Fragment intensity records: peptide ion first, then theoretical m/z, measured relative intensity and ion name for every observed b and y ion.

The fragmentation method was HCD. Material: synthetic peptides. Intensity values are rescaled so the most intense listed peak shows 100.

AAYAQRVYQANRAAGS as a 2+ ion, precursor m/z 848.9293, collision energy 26
```text
305.146 = 10 y4+
306.145 = 25 b3+
377.182 = 20 b4+
575.290 = 11 y6+
618.810 = 8 b11++
646.327 = 29 y7+
661.342 = 20 b6+
696.860 = 100 b12++
732.379 = 30 b13++
767.897 = 26 b14++
774.385 = 10 y8+
777.892 = 9 y14++
796.408 = 53 b15++
923.473 = 21 b8+
937.449 = 32 y9+
1036.517 = 23 y10+
1051.532 = 18 b9+
1122.569 = 19 b10+
```

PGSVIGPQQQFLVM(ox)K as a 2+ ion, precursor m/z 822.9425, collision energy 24
```text
147.113 = 9 y1+
155.081 = 9 b2+
242.114 = 19 b3+
294.148 = 30 y2+
341.182 = 68 b4+
393.217 = 22 y3+
454.266 = 80 b5+
506.301 = 9 y4+
511.287 = 13 b6+
652.855 = 12 y11++
653.369 = 10 y5+
992.516 = 11 b10+
1134.598 = 43 y9+
1191.619 = 100 y10+
1304.703 = 28 y11+
1351.737 = 13 b13+
```

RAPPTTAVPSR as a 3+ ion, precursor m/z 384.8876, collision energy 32
```text
163.103 = 9 b3++
175.119 = 28 y1+
180.106 = 12 y3++
211.629 = 2 b4++
228.146 = 34 b2+
229.640 = 1 y4++
262.151 = 10 y2+
262.153 = 10 b5++
325.198 = 15 b3+
359.204 = 100 y3+
397.730 = 1 b8++
422.251 = 1 b4+
458.272 = 22 y4+
523.299 = 7 b5+
529.309 = 24 y5+
624.346 = 11 b6+
630.357 = 14 y6+
695.383 = 20 b7+
731.405 = 2 y7+
794.452 = 1 b8+
```

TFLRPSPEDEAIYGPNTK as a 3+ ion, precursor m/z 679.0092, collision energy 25
```text
147.113 = 1 y1+
248.160 = 1 y2+
249.123 = 6 b2+
340.174 = 5 y6++
351.700 = 1 b6++
362.203 = 1 y3+
362.207 = 1 b3+
396.716 = 4 y7++
400.227 = 1 b7++
432.235 = 1 y8++
459.256 = 11 y4+
464.748 = 2 b8++
496.756 = 1 y9++
516.278 = 42 y5+
518.309 = 6 b4+
522.261 = 8 b9++
586.783 = 32 b10++
615.361 = 1 b5+
622.301 = 45 b11++
667.317 = 2 y12++
678.843 = 13 b12++
679.341 = 100 y6+
702.393 = 5 b6+
759.360 = 1 y14++
760.375 = 3 b13++
788.886 = 1 b14++
792.425 = 20 y7+
837.410 = 1 y15++
837.412 = 1 b15++
863.462 = 10 y8+
893.952 = 8 y16++
928.489 = 5 b8+
944.957 = 1 b17++
967.486 = 1 y17++
992.505 = 2 y9+
1043.516 = 5 b9+
1107.532 = 2 y10+
1172.558 = 5 b10+
1236.574 = 1 y11+
1243.595 = 23 b11+
1333.627 = 1 y12+
1356.679 = 5 b12+
1519.743 = 1 b13+
1576.764 = 1 b14+
```

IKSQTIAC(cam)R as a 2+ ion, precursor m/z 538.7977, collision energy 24
```text
175.119 = 9 y1+
242.186 = 34 b2+
329.218 = 5 b3+
406.187 = 8 y3+
457.277 = 5 b4+
482.256 = 47 y8++
519.271 = 7 y4+
620.318 = 24 y5+
671.409 = 3 b6+
748.377 = 11 y6+
835.409 = 100 y7+
```

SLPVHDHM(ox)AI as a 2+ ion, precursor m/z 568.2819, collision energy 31
```text
132.102 = 3 y1+
201.123 = 14 b2+
203.139 = 5 y2+
298.176 = 4 b3+
350.174 = 4 y3+
370.163 = 7 y6++
393.698 = 2 b7++
397.245 = 1 b4+
419.697 = 2 y7++
467.216 = 12 b8++
468.224 = 100 y8++
487.233 = 4 y4+
502.735 = 11 b9++
524.766 = 3 y9++
602.260 = 4 y5+
649.330 = 1 b6+
739.319 = 14 y6+
786.389 = 3 b7+
838.388 = 5 y7+
933.425 = 1 b8+
935.440 = 32 y8+
```

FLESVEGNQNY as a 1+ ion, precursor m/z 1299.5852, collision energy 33
```text
182.081 = 12 y1+
261.160 = 100 b2+
296.124 = 14 y2+
390.202 = 49 b3+
424.183 = 15 y3+
477.234 = 38 b4+
538.226 = 6 y4+
576.303 = 13 b5+
705.345 = 9 b6+
724.290 = 7 y6+
762.367 = 7 b7+
876.410 = 6 b8+
1004.468 = 11 b9+
```

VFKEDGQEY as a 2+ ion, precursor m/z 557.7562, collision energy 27
```text
182.081 = 93 y1+
247.144 = 28 b2+
311.124 = 11 y2+
375.239 = 4 b3+
402.698 = 11 b7++
467.219 = 17 b8++
496.204 = 3 y4+
504.282 = 10 b4+
508.222 = 2 y8++
611.231 = 2 y5+
619.309 = 15 b5+
676.330 = 7 b6+
740.273 = 4 y6+
804.389 = 50 b7+
868.368 = 100 y7+
933.431 = 50 b8+
1015.437 = 66 y8+
```

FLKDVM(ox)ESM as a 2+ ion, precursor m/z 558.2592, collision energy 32
```text
150.058 = 100 y1+
237.090 = 44 y2+
261.160 = 20 b2+
375.696 = 12 b6++
440.218 = 9 b7++
504.282 = 21 b4+
603.350 = 24 b5+
750.385 = 20 b6+
855.359 = 33 y7+
879.428 = 16 b7+
966.460 = 6 b8+
968.443 = 6 y8+
```